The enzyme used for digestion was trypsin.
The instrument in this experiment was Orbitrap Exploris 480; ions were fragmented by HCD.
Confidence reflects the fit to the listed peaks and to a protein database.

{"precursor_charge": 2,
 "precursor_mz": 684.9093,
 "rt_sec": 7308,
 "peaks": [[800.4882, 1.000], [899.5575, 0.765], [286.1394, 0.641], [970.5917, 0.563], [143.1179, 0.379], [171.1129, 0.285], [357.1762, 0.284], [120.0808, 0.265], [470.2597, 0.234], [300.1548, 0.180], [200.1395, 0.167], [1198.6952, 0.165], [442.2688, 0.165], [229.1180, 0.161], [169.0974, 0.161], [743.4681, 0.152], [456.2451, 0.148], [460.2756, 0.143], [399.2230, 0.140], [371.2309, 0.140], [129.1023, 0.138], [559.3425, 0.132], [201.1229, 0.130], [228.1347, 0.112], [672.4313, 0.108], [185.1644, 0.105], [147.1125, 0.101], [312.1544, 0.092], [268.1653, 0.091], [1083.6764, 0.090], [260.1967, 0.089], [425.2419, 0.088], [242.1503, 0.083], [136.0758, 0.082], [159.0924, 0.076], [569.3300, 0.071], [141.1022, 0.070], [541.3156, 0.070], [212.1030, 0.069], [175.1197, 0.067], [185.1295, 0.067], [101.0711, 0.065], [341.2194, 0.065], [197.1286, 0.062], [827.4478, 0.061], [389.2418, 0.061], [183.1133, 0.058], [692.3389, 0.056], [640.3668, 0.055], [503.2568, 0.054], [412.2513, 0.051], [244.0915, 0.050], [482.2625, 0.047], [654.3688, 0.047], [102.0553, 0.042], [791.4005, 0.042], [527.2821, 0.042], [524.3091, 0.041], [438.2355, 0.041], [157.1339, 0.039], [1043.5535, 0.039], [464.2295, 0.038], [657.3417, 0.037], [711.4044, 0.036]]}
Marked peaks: y8 (800.4882), y9 (899.5575), b3 (286.1394), y10 (970.5917), a2 (143.1179), b2 (171.1129), b5 (470.2597), internal-DLA (300.1548), y12 (1198.6952), y4-H2O (442.2688), internal-ID (229.1180), y7 (743.4681), y4 (460.2756), b4 (399.2230), y3-H2O (371.2309), y1-H2O (129.1023), y5 (559.3425), internal-ID-CO (201.1229), internal-AVG (228.1347), y6 (672.4313), y1 (147.1125), y11 (1083.6764), y2 (260.1967), internal-GAI (242.1503), b6 (569.3300), internal-LA (185.1295), internal-LAVG (341.2194), y3 (389.2418), imm. E (102.0553), internal-LA-CO (157.1339)
Likeliest peptide: GIDLAVGAIVAELK
Probability correct: 99%
Formula: C62H109N15O19; Theoretical neutral mass: 1367.8024 Da; Precursor error: +1.2 ppm